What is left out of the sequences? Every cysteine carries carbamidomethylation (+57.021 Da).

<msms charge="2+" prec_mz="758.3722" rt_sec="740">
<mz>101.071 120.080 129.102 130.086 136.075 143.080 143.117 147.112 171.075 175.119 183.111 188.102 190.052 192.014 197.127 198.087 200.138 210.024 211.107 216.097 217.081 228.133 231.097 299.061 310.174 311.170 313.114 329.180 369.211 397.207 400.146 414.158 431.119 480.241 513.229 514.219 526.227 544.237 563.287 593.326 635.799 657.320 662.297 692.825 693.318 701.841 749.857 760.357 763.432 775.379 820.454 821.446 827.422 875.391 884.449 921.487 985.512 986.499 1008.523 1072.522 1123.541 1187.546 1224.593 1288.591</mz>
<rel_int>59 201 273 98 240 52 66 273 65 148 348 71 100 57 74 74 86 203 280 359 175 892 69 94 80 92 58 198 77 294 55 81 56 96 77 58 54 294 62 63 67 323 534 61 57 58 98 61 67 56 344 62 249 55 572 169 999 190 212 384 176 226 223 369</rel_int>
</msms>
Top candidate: INTDSTGGILM[Oxidation]SYK
Estimated confidence: 0.99
Elemental formula: C64H106N16O24S
Theoretical neutral mass: 1514.7287 Da
Precursor mass error: +0.8 ppm
Intensity explained: 70%
Backbone bonds with an ion: 12 of 13
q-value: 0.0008
Taxon: Dictyostelium discoideum
Peak identities: y1-H2O (129.10); y1-NH3 (130.09); Imm-Y (136.08); y1 (147.11); int NT-CO (188.10); int NT-H2O (198.09); a2 (200.14); b2-NH3 (211.11); int NT (216.10); int TD (217.08); b2 (228.13); y2 (310.17); b3-H2O (311.17); b3 (329.18); y3 (397.21); y4-CH4SO (480.24); b5-H2O (513.23); b5-NH3 (514.22); y4-H2O (526.23); y4 (544.24); y5-CH4SO (593.33); y12-H2O^2 (635.80); y5 (657.32); y13-H2O^2 (692.83); y13-NH3^2 (693.32); y13^2 (701.84); precursor-NH3^2 (749.86); y7-CH4SO (763.43); y8-CH4SO (820.45); y7 (827.42); y8 (884.45); y9 (985.51); y10-CH4SO (1008.52); y10 (1072.52); y11 (1187.55); y12 (1288.59)

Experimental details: Species in the dataset: Dictyostelium discoideum and Salmonella enterica subsp. enterica serovar Typhimurium str. 14028S. Enzymatic digestion was performed using trypsin. Instrument: Q Exactive (fragmentation by HCD).